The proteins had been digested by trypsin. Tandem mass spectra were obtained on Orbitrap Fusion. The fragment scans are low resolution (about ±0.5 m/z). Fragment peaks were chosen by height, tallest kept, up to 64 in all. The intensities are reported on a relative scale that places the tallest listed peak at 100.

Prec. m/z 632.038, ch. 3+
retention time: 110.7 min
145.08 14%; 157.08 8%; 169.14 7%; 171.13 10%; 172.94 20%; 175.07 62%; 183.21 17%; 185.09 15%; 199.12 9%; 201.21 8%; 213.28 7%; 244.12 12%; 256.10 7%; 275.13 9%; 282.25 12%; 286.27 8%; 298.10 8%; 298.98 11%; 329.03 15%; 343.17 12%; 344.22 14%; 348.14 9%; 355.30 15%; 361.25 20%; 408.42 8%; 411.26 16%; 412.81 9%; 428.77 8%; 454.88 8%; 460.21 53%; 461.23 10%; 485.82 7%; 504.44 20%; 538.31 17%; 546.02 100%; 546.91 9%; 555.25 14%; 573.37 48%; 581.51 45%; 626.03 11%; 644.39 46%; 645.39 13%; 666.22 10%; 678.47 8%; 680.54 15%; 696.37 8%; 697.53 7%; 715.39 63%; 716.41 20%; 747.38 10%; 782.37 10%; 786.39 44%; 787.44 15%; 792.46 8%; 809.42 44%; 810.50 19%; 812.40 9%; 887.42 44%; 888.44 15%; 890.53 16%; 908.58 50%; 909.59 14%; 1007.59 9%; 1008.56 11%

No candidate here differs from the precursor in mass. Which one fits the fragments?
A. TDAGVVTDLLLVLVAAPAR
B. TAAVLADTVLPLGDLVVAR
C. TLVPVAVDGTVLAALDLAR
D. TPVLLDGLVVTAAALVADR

Pick D, TPVLLDGLVVTAAALVADR.

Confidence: secure, 99%
Peak labels: 175.07 -> y1, 361.25 -> y3, 460.21 -> y4, 573.37 -> y5, 644.39 -> y6, 715.39 -> y7, 786.39 -> y8, 887.42 -> y9, 199.12 -> b2, 298.10 -> b3, 411.26 -> b4, 696.37 -> b7, 809.42 -> b8, 908.58 -> b9, 454.88 -> b9++, 1007.59 -> b10, 504.44 -> b10++, 157.08 -> y1-H2O, 343.17 -> y3-H2O, 792.46 -> b8-NH3, 890.53 -> b9-H2O, 546.02 -> b11-H2O++, 581.51 -> b12-H2O++, 171.13 -> a2, 555.25 -> y5-H2O or b11++, 461.23 -> y4 isotope, 645.39 -> y6 isotope, 716.41 -> y7 isotope, 787.44 -> y8 isotope, 810.50 -> b8 isotope, 888.44 -> y9 isotope, 909.59 -> b9 isotope